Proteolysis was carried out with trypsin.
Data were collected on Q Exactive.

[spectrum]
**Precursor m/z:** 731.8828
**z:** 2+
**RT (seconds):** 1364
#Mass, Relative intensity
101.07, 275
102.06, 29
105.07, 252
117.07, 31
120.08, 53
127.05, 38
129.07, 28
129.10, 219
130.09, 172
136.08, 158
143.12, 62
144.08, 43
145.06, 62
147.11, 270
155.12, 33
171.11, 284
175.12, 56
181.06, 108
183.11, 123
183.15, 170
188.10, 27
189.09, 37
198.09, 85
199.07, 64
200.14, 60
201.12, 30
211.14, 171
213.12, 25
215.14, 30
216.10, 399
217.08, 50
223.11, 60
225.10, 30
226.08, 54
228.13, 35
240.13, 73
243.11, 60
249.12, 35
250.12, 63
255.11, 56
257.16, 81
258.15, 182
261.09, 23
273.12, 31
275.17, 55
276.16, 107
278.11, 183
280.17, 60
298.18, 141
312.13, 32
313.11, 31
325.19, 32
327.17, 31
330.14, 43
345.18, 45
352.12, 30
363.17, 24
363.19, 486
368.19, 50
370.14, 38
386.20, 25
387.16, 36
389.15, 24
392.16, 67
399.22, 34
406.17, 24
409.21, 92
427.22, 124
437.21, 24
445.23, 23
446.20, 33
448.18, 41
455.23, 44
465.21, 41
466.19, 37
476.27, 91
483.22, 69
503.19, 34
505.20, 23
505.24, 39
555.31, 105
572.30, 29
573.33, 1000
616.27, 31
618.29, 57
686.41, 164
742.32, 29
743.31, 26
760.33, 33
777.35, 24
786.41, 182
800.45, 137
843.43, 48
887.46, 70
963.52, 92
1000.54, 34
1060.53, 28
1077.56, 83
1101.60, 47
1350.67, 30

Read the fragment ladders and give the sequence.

The precursor sits at m/z 731.8828 with charge 2+, so the neutral mass is 1461.751 Da.

y series, C-terminal end first, starting from the mass of water plus a proton (19.018):
y1 147.11: +128.09 = K
y2 276.16: +129.05 = E
y3 363.19: +87.03 = S
y4 476.27: +113.08 = L/I
y5 573.33: +97.06 = P
y6 686.41: +113.08 = L/I
y7 800.45: +114.04 = N
y8 963.52: +163.07 = Y
y9 1077.56: +114.04 = N
Step from the final y ion to the whole peptide (MH+): 385.20 = an unassigned stretch

b fragments, read from the N-terminus, starting with one proton (1.007):
b2 171.11: +170.10 = possibly A + V, or G + L/I
b3 258.15: +87.04 = S
b4 386.20: +128.05 = Q
b ion 777.35: +391.15 = an unassigned stretch

Result: {170.10}SQNYNLPLSEK, incomplete where a mass is shown. L = Leu or Ile.

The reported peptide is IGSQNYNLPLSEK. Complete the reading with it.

170.10 = IG (calculated 170.106)
Calculated mass 1461.746 Da; observed 1461.751 Da.

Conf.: almost certain, 99%
Assignments: imm. Q = 101.07, imm. E = 102.06, int(GS-CO) = 117.07, int(GS-H2O) = 127.05, y1-H2O+ = 129.10, y1-NH3+ = 130.09, imm. Y = 136.08, a2+ = 143.12, int(GS) = 145.06, y1+ = 147.11, b2+ = 171.11, int(LS-H2O) = 183.11, int(LP-CO) = 183.15, int(SQ-CO) = 188.10, int(SE-CO) = 189.09, int(SQ-H2O) = 198.09, int(SE-H2O) = 199.07, int(NL-CO) = 200.14, int(LS) = 201.12, int(LP) = 211.14, int(SQ) = 216.10, int(SE) = 217.08, int(NL) = 228.13, b3-H2O+ = 240.13, int(QN) = 243.11, int(NY-CO) = 250.12, int(GSQ-H2O) = 255.11, b3+ = 258.15, int(GSQ) = 273.12, y2+ = 276.16, int(NY) = 278.11, int(PLS-H2O) = 280.17, int(PLS) = 298.18, int(SQN-H2O) = 312.13, int(NLP) = 325.19, int(SQN) = 330.14, y3-H2O+ = 345.18, y3+ = 363.19, b4-H2O+ = 368.19, b4+ = 386.20, int(GSQN) = 387.16, int(NYN) = 392.16, int(QNY) = 406.17, int(PLSE) = 427.22, y4+ = 476.27, b5-NH3+ = 483.22, int(NYNL) = 505.24, y5-H2O+ = 555.31, y5+ = 573.33, y6+ = 686.41, b7-NH3+ = 760.33, b7+ = 777.35, y7+ = 800.45, y8+ = 963.52, y9-NH3+ = 1060.53, y9+ = 1077.56